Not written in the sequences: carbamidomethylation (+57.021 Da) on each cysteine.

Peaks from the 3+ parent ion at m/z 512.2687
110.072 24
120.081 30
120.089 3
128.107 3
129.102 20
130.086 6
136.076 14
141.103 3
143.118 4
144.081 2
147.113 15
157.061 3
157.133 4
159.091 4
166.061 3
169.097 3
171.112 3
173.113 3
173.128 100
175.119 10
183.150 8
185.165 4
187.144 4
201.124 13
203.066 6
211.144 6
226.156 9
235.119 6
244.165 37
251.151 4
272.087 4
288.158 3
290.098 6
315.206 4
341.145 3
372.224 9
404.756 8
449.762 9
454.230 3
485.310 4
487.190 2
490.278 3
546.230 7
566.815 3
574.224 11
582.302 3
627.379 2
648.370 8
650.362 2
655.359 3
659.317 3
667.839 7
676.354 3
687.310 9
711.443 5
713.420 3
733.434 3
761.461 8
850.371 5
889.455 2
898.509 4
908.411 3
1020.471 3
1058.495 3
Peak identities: 110.072 immonium H, 120.081 immonium F, 129.102 y1-H2O, 130.086 y1-NH3, 136.076 immonium Y, 141.103 internal AP-CO, 143.118 internal IG-CO, 147.113 y1, 169.097 internal AP, 171.112 internal IG, 173.128 a2, 201.124 b2, 203.066 internal SD, 226.156 y2-H2O, 244.165 y2, 251.151 internal HI, 272.087 internal SDS-H2O, 288.158 b3, 290.098 internal SDS, 315.206 y3, 372.224 y4, 449.762 y8²⁺, 485.310 y5, 487.190 internal DSFH, 566.815 y10²⁺, 648.370 y6, 659.317 y12-NH3²⁺, 667.839 y12²⁺, 761.461 y7, 898.509 y8
Best hit: SLSDSFHIYIGAPK
Estimated confidence: 0.99
Error: +1.0 ppm | Bonds covered: 11 of 13 | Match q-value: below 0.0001 | Protein match: Interferon alpha/beta receptor 1 (IFNAR1, P17181) | Protein positions: 341-354 | Neutral mass: 1533.784 Da

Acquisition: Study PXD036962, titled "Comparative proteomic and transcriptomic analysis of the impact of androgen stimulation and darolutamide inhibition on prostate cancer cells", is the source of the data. The sample analysed here came from Homo sapiens. Conditions of this sample: strain: VCaP; material: prostate cancer cell line. Enzyme: trypsin. Instrument: Q Exactive Plus, HCD.